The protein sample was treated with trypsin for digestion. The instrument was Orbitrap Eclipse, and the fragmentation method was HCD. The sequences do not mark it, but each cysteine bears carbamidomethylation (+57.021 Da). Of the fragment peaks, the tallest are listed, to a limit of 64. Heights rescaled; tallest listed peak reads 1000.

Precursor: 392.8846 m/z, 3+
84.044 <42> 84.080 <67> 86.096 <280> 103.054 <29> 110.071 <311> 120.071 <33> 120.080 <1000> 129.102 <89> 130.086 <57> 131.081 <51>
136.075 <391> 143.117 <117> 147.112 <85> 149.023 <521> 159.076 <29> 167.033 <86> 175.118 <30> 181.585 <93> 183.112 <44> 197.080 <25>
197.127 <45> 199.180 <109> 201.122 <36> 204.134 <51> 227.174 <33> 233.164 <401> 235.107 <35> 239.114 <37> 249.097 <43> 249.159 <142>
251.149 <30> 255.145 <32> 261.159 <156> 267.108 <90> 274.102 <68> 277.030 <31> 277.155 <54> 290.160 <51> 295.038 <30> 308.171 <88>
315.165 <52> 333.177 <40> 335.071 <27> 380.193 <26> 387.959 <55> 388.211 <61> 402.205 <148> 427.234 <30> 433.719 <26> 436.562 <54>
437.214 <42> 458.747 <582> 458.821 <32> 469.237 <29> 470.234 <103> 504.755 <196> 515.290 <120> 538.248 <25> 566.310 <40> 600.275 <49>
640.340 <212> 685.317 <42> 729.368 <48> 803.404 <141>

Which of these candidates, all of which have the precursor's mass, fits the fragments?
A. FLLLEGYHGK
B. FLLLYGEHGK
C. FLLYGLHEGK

C, which is FLLYGLHEGK. Number of matched b and y ions: 7 for A, 8 for B and 10 for C.

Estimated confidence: near certain
Labelled peaks: y1 at 147.112, y2 at 204.134, y3 at 333.177, y4 at 470.234, y6 at 640.340, y7 at 803.404, y7^2+ at 402.205, y8^2+ at 458.747, y9^2+ at 515.290, b2 at 261.159, y1-H2O at 129.102, y1-NH3 at 130.086, y3-H2O at 315.165, a2 at 233.164, int(LL-CO) at 199.180, int(LL) at 227.174, int(HE-CO) at 239.114, int(HE-H2O) at 249.097, int(LY-CO) at 249.159, int(LH) at 251.149, int(HE) at 267.108, int(LY) at 277.155, int(GLH) at 308.171, int(LHE) at 380.193, int(GLHE) at 437.214, E-H2O immonium at 84.044, K-NH3 immonium at 84.080, L/I immonium at 86.096, H immonium at 110.071, F immonium at 120.080, Y immonium at 136.075